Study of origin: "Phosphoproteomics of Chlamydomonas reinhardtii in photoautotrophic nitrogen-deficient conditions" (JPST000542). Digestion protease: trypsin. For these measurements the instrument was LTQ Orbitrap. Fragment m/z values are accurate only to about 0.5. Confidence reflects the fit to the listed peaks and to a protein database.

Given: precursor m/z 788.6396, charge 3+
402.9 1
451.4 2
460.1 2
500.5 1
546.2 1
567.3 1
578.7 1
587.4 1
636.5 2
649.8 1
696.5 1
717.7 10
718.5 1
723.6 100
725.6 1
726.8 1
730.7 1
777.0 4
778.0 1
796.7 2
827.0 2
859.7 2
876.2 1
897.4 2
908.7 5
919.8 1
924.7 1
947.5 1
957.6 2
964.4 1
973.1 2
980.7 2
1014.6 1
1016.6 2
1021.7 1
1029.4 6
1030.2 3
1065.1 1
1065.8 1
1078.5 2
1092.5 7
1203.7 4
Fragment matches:
723.6	b12^2
908.7	y16-98^2
973.1	y17-98^2
1029.4	y18-98^2
Match: HALEYGPEVS(+79.97)S(+79.97)DDEEEGGRK (fairly high, 95%)
PTMs: phosphorylation on S10 and phosphorylation on S11 | Monoisotopic mass: 2362.8992 Da | Error: -0.9 ppm | Share of listed intensity explained: 60% | Bond coverage: 1 of 19 | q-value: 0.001 | Observed mass: 2362.897 Da | Stretches of unproven order: H1-D12, D13-K20